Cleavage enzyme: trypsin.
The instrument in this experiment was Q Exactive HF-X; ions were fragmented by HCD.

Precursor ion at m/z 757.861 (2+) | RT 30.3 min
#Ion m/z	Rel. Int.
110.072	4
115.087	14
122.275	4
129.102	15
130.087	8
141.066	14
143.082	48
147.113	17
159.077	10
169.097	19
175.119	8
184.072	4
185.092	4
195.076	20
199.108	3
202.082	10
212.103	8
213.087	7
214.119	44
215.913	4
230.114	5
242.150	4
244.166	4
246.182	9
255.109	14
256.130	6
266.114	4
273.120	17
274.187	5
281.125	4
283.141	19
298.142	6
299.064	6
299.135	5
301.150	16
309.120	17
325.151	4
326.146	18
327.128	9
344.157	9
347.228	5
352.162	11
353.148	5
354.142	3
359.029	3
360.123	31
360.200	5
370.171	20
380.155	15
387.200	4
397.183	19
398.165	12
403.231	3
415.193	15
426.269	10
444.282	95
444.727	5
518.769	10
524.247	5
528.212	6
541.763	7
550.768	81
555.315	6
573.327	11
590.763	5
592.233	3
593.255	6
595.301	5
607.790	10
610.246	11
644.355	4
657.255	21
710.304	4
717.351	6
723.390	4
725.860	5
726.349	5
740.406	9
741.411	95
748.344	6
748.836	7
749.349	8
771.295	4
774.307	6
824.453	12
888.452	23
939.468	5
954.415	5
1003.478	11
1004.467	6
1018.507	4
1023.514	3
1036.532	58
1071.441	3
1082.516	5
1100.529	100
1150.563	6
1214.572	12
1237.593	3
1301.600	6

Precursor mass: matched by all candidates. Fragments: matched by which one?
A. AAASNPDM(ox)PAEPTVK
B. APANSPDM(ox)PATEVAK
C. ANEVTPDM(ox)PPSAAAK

Option A.

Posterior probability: 99%
What each peak is: 115.087 a2; 129.102 y1-H2O; 130.087 y1-NH3; 141.066 internal AS-H2O; 143.082 b2; 147.113 y1; 159.077 internal AS; 169.097 internal PA; 184.072 internal SN-H2O; 185.092 internal PD-CO; 199.108 internal PT; 202.082 internal SN; 212.103 internal NP; 213.087 internal PD; 214.119 b3; 230.114 internal AAS; 246.182 y2; 255.109 internal ASN-H2O; 273.120 internal ASN; 281.125 internal SNP-H2O; 283.141 b4-H2O; 298.142 internal PAE; 299.135 internal SNP; 301.150 b4; 327.128 internal NPD; 344.157 internal AASN; 347.228 y3; 360.123 internal PDM(ox); 370.171 internal ASNP; 387.200 a5; 397.183 b5-H2O; 398.165 b5-NH3; 415.193 b5; 426.269 y4-H2O; 444.282 y4; 444.727 y8++; 518.769 y10-CH4SO++; 528.212 internal PDM(ox)PA; 541.763 y10-H2O++; 550.768 y10++; 555.315 y5-H2O; 573.327 y5; 607.790 y11++; 610.246 b7-NH3; 644.355 y6; 657.255 internal PDM(ox)PAE; 725.860 p-CH4SO++; 741.411 y7; 749.349 p-NH3++; 774.307 b8; 824.453 y8-CH4SO; 888.452 y8; 1003.478 y9; 1036.532 y10-CH4SO; 1071.441 b11; 1082.516 y10-H2O; 1100.529 y10; 1214.572 y11; 1301.600 y12